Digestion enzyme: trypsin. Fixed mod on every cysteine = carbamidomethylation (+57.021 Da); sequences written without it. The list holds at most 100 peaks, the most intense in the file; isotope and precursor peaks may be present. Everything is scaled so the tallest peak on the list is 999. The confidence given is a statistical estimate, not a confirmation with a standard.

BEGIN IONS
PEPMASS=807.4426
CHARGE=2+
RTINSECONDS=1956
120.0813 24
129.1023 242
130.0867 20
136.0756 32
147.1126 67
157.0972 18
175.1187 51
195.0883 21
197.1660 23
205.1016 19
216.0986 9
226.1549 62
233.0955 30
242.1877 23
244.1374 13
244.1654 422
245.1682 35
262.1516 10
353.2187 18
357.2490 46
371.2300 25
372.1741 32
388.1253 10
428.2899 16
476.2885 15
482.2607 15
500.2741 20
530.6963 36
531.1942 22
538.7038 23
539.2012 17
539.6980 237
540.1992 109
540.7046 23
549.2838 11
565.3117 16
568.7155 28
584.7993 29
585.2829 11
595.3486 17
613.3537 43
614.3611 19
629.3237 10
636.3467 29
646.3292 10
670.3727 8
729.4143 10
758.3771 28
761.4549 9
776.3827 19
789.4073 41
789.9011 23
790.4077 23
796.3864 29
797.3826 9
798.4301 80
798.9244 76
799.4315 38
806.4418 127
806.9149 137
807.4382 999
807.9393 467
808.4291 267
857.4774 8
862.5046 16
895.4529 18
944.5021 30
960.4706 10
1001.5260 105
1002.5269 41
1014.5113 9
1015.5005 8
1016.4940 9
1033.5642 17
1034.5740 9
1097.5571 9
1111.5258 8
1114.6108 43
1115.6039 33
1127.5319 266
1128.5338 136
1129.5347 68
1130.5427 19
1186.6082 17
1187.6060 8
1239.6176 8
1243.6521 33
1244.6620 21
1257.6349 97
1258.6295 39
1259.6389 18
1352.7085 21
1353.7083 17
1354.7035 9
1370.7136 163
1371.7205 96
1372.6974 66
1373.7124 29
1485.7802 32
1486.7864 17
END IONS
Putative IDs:
1. KLEELGSQETAALPK 99%
Chemical formula: C70H120N18O25 | Theoretical neutral mass: 1612.8672 Da | Bonds covered: 13 of 14 | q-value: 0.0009 | Measured neutral mass: 1612.871 Da | Stretches of unproven order: T10-A11
Fragment assignments: 147.1126: y1, 244.1654: y2, 357.2490: y3, 428.2899: y4, 729.4143: y7, 857.4774: y8, 944.5021: y9, 1001.5260: y10, 1114.6108: y11, 1243.6521: y12, 1372.6974: y13, 1485.7802: y14, 242.1877: b2, 371.2300: b3, 500.2741: b4, 613.3537: b5, 670.3727: b6, 1014.5113: b9, 1186.6082: b11, 1257.6349: b12, 629.3237: b12^2+, 1370.7136: b13, 129.1023: y1-H2O, 130.0867: y1-NH3, 226.1549: y2-H2O, 353.2187: b3-H2O, 482.2607: b4-H2O, 595.3486: b5-H2O, 1097.5571: b10-H2O, 549.2838: b10-H2O^2+, 584.7993: b11-H2O^2+, 585.2829: b11-NH3^2+, 1239.6176: b12-H2O, 1352.7085: b13-H2O, 798.4301: prec-H2O^2+, 807.4382: prec^2+, 216.0986: internal SQ, 372.1741: internal LEE, 245.1682: y2 13C, 614.3611: b5 13C, 798.9244: prec-H2O^2+ 13C, 799.4315: prec-H2O^2+ 13C2, 807.9393: prec^2+ 13C, 1002.5269: y10 13C, 1187.6060: b11 13C, 1244.6620: y12 13C, 1258.6295: b12 13C, 1259.6389: b12 13C2, 1353.7083: b13-H2O 13C, 1354.7035: b13-H2O 13C2, 1371.7205: b13 13C, 1373.7124: y13 13C, 1486.7864: y14 13C